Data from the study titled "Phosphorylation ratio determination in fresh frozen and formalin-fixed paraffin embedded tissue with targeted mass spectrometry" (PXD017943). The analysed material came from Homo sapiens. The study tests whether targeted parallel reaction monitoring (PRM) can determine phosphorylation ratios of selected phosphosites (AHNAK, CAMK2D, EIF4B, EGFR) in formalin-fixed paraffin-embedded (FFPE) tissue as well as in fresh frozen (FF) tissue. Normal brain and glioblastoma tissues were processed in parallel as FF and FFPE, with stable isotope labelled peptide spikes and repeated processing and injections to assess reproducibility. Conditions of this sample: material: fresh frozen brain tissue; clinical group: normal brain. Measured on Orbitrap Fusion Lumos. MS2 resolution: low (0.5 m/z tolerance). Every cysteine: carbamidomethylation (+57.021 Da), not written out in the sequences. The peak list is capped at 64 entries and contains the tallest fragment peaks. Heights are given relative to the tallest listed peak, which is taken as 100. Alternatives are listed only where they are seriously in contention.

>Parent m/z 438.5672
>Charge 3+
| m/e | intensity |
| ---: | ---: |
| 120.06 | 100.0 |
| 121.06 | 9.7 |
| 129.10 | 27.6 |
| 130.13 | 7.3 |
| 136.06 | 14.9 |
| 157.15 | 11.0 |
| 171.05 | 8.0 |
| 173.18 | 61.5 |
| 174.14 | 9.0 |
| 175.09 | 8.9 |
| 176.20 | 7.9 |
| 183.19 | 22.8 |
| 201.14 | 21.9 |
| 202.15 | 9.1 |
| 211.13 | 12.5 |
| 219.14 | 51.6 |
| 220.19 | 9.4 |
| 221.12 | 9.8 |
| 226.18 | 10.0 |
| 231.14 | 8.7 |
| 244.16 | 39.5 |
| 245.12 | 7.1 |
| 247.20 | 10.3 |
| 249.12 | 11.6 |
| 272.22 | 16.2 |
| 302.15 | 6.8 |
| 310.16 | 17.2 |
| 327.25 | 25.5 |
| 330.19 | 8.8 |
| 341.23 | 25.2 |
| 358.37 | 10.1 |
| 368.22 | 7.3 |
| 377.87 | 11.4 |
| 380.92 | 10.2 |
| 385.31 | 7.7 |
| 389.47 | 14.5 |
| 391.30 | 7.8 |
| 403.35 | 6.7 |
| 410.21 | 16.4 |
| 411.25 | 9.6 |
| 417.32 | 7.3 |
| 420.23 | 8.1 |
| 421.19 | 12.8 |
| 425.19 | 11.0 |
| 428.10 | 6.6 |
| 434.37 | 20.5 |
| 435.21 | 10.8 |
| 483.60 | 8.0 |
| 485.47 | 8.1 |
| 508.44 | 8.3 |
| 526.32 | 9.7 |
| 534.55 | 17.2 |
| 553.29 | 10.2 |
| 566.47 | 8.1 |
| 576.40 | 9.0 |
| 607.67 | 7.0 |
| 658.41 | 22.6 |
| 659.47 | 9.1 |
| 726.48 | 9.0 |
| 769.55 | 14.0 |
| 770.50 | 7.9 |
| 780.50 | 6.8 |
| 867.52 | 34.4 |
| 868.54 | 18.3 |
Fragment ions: 120.06 -> imm. F | 219.14 -> a2 | 244.16 -> y2 | 867.52 -> y7 | 129.10 -> y1-18 | 327.25 -> y3-98 | 434.37 -> y7^2 | 868.54 -> y7 iso1 | 534.55 -> y9^2 or b5 | 769.55 -> y7-98 | 425.19 -> y3 | 247.20 -> b2 | 553.29 -> y4 | 226.18 -> y2-18 | 330.19 -> b3-18 | 485.47 -> y9-98^2 | 770.50 -> y7-98 iso1 | 385.31 -> y7-98^2 | 780.50 -> y6
Possible identities:
  VFTVSNIKT[Phospho]PK: high
Modifications: phosphorylation on T9; Chemical formula: C57H97N14O19P; Intensity explained: 44%; Protein: Synaptic vesicle glycoprotein 2B (SV2B, Q7L1I2); Position in protein: 334-344; Neutral mass: 1312.680 Da